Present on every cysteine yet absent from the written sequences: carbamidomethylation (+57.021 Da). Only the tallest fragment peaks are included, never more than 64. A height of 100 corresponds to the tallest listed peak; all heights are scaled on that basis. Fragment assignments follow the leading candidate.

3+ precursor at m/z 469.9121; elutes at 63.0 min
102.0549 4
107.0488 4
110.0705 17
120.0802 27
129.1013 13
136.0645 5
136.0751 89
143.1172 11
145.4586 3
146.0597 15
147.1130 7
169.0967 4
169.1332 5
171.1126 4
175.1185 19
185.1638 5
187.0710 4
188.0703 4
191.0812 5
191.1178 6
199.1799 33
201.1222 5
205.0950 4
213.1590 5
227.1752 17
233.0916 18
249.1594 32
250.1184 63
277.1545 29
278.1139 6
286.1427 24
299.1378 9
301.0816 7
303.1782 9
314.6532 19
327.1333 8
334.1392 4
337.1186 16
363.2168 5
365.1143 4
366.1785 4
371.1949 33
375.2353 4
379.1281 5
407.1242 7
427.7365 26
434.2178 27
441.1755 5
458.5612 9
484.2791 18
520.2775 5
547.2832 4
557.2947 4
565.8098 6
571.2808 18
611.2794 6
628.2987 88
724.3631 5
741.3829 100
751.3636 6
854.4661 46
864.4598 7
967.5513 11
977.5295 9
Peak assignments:
110.0705	imm(H)
136.0751	imm(Y)
143.1172	LG-CO internal
171.1126	LG internal
175.1185	y1
199.1799	LI-CO internal
227.1752	LI internal
249.1594	YL-CO internal
250.1184	a2
277.1545	YL internal
278.1139	b2
286.1427	y4++
299.1378	YY-CO internal
303.1782	y2
314.6532	y5++
327.1333	YY internal
371.1949	y6++
427.7365	y7++
434.2178	y3
441.1755	b3
484.2791	y8++
557.2947	y9-NH3++
565.8098	y9++
571.2808	y4
628.2987	y5
724.3631	y6-NH3
741.3829	y6
854.4661	y7
967.5513	y8
Possible sequences: {"NYYLILGHMQR": "secure"}
Modified residues: none
Formula: C64H98N18O16S
Calculated mass: 1406.7129 Da
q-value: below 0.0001
From protein: DnaJ family Sec63 protein (TGME49_260630, S8F1F1)
Species: Toxoplasma gondii
Neutral mass: 1406.714 Da
Order taken from the database: N1-Y2

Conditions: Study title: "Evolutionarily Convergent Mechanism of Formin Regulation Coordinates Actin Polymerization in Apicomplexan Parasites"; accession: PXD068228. Sample species: Toxoplasma gondii ME49. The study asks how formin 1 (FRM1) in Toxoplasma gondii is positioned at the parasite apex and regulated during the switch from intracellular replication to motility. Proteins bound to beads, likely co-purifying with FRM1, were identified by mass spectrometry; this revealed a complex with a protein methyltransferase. The proteins underwent trypsin digestion. Mass spectrometer: Orbitrap Eclipse.